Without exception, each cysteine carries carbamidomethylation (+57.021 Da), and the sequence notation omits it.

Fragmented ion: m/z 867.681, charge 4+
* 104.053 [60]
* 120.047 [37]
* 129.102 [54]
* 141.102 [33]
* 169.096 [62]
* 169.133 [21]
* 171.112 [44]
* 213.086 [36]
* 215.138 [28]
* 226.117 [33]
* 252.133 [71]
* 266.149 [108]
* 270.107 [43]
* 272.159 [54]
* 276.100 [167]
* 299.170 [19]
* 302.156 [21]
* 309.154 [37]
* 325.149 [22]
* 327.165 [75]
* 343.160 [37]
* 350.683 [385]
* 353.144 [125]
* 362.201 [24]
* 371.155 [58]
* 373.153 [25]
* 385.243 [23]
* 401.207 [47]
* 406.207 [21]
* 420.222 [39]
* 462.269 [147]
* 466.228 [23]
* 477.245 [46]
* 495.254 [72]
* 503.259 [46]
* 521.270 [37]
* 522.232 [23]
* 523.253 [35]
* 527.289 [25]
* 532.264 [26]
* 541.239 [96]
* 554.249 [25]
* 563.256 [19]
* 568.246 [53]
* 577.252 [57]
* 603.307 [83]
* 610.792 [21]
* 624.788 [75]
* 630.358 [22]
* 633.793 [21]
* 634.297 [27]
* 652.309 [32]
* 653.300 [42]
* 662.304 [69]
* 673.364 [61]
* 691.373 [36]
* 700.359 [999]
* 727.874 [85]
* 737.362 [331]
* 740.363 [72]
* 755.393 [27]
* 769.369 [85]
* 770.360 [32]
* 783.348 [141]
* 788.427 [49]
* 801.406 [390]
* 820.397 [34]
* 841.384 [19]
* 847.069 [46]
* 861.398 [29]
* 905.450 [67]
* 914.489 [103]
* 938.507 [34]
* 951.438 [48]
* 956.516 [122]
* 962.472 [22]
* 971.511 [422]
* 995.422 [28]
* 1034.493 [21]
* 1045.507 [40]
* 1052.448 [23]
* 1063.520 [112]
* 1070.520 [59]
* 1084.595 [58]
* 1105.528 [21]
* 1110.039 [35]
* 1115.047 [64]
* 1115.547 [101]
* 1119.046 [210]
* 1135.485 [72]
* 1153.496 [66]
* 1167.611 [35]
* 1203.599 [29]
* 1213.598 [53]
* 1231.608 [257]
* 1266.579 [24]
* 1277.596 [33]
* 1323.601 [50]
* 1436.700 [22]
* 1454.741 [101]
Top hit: GAM[Oxidation]PPAPVPAGTPAPPGPATMMPDGTLGLTPPTTER (confidence 90%)
Modifications: oxidation on M3 | Monoisotopic mass: 3466.6935 Da | Cleavages seen: 16 of 35 | From protein: Non-POU domain-containing octamer-binding protein (NONO, Q15233) | Position in protein: 399-434 | Species: Homo sapiens | Order taken from the database: G1-M3, P5-A6, P7-V8, P9-A10, P13-A14, P16-M22, P23-T26, P32-R36
What each peak is:
603.307 y5
302.156 y5²⁺
700.359 y6
350.683 y6²⁺
801.406 y7
401.207 y7²⁺
914.489 y8
971.511 y9
1084.595 y10
1454.741 y14
727.874 y14²⁺
1070.520 y21²⁺
1119.046 y22²⁺
276.100 b3
373.153 b4
541.239 b6
737.362 b8
905.450 b10
962.472 b11
1063.520 b12
1231.608 b14
1110.039 y22-H2O²⁺
309.154 b4-CH4SO
406.207 b5-CH4SO
477.245 b6-CH4SO
673.364 b8-CH4SO
1045.507 b12-H2O
1167.611 b14-CH4SO
1213.598 b14-H2O
141.102 internal-PA-CO
169.096 internal-PA
171.112 internal-LG
213.086 internal-PD
215.138 internal-TL
226.117 internal-PAG
252.133 internal-PPG
266.149 internal-PPA
270.107 internal-PDG
272.159 internal-GTL
327.165 internal-PAGT
371.155 internal-PDGT
385.243 internal-TLGL
420.222 internal-PAPPG
462.269 internal-PPAPV
495.254 internal-PAGTPA
521.270 internal-PPGPAT
104.053 imm M

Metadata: The sample is from Homo sapiens. Conditions of this sample: strain: K562; material: nuclei; treatment: UV crosslinking; dose: 0.4 J/cm2 UVC; extract: serial poly(A) RNA interactome capture; method: nanoLC-MS/MS Q Exactive Plus, data-dependent; fraction: strong anion exchange pH 11. The enzyme used for digestion was trypsin. Fragment ions were generated by HCD.